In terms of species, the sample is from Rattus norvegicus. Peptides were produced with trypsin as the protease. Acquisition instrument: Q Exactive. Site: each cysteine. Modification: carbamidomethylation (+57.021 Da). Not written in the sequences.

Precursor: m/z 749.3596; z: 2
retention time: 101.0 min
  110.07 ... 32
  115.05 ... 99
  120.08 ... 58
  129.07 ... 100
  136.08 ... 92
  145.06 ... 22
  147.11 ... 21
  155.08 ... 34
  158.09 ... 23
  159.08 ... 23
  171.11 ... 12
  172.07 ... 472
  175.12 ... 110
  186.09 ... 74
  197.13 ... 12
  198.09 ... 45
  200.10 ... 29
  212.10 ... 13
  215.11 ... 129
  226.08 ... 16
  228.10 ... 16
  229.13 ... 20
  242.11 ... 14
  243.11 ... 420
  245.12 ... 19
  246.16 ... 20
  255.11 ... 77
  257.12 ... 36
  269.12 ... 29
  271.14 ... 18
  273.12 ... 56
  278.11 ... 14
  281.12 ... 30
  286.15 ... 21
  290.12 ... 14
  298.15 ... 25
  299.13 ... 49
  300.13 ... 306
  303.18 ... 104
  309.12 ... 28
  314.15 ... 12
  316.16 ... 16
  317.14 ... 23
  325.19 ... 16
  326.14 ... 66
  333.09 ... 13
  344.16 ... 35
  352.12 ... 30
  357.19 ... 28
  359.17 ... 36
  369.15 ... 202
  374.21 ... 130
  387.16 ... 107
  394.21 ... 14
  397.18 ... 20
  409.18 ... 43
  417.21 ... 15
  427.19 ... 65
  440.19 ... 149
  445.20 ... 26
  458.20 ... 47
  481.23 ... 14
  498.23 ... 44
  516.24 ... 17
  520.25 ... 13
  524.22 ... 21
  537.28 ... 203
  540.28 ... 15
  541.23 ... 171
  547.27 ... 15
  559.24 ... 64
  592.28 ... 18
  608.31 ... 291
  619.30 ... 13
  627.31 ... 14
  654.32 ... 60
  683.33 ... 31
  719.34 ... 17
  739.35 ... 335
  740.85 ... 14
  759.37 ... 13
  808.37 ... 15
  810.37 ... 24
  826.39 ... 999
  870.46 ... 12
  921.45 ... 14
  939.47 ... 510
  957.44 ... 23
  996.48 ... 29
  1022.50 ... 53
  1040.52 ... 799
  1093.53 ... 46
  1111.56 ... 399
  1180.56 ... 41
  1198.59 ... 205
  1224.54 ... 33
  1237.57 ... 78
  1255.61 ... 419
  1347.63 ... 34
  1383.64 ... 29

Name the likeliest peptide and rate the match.
[Carbamyl]-AGAGSATLSMAYAGAR
Confidence: probable

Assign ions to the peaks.
826.39 [y8], 1040.52 [y10], 939.47 [y9], 172.07 [b2], 243.11 [b3], 1255.61 [y13], 1111.56 [y11], 739.35 [y7], 300.13 [b4], 608.31 [y6], 1198.59 [y12], 537.28 [y5], 369.15 [b5-H2O], 541.23 [b7-H2O], 440.19 [b6-H2O], 374.21 [y4], 215.11 [a3], 175.12 [y1], 387.16 [b5], 303.18 [y3], 129.07 [int(GA)], 115.05 [b1], 136.08 [imm Y], 186.09 [int(GAG)], 559.24 [b7], 654.32 [b8-H2O], 273.12 [int(GAGS)], 458.20 [b6], 359.17 [a5], 683.33 [y15-H2O 2+], 200.10 [int(AGA)], 357.19 [y4-NH3], 317.14 [int(GSAT)], 159.08 [int(SA)], 158.09 [y1-NH3], 145.06 [int(GS)], 286.15 [y3-NH3], 246.16 [y2], 229.13 [y2-NH3], 547.27 [y11-H2O 2+], 290.12 [int(SMA)], 740.85 [prec-NH3 2+], 619.30 [y13-H2O 2+], 759.37 [b9], 520.25 [y5-NH3]

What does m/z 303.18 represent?
m/z 303.18 is y3: the last 3 residues (GAR), charge 1+.

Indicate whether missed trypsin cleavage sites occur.
None were missed.